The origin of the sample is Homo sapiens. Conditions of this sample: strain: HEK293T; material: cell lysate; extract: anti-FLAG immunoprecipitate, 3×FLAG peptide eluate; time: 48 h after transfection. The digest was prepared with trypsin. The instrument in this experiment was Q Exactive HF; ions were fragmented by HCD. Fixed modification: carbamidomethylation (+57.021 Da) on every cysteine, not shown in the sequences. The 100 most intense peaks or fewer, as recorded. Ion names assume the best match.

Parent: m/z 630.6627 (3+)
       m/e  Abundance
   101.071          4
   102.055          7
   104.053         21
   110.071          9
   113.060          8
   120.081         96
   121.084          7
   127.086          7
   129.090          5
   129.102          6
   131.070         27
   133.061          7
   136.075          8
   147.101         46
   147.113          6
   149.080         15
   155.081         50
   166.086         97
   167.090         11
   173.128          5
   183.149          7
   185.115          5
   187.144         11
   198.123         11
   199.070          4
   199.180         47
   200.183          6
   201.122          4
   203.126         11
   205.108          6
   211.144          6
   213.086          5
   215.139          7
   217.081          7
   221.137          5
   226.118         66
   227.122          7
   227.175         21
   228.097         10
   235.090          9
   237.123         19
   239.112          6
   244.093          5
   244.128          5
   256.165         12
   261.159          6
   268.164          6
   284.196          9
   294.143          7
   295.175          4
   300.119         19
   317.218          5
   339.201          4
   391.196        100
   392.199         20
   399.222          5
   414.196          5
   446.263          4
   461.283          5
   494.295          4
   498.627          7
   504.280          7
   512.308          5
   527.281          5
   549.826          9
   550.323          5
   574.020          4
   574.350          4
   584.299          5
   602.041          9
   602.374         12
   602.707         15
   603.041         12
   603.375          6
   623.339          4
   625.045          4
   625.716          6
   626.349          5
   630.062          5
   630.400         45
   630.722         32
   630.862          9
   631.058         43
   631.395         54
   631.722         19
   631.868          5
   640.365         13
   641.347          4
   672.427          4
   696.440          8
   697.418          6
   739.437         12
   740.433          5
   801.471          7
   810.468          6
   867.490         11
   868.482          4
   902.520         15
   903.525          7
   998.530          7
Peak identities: imm Q 101.071; imm E 102.055; imm M 104.053; imm F 120.081; imm F 13C 121.084; int. PG-CO 127.086; int. PG 155.081; y1 166.086; y1 13C 167.090; int. LP-CO 183.149; int. SE-H2O 199.070; a2 199.180; a2 13C 200.183; int. LP 211.144; int. SE 217.081; int. PGA 226.118; int. PGA 13C 227.122; b2 227.175; y2 237.123; int. DQ 244.093; int. LPG 268.164; b3 284.196; y3 294.143; int. ALPG 339.201; y4 391.196; y4 13C 392.199; int. IGLD 399.222; int. GLDQ 414.196; b5-H2O 494.295; y5 504.280; b5 512.308; b6-NH3 623.339; b6 640.365; b7 739.437; b8 810.468; b9 867.490; b10 998.530
Interpretation: IIGLDQVAGMSETALPGAF
Probability: 99%
Next best: none
Elemental formula: C84H136N20O27S; Calculated monoisotopic mass: 1888.9605 Da; Matched intensity: 52%; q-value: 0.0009; Source protein: Myosin-9 (MYH9, P35579); Residues: 618-636; Protein's organism: Homo sapiens; Measured neutral mass: 1888.966 Da; Cleavage: one end was not made by the enzyme; Residues whose order the peaks leave open: L4-D5, S11-A14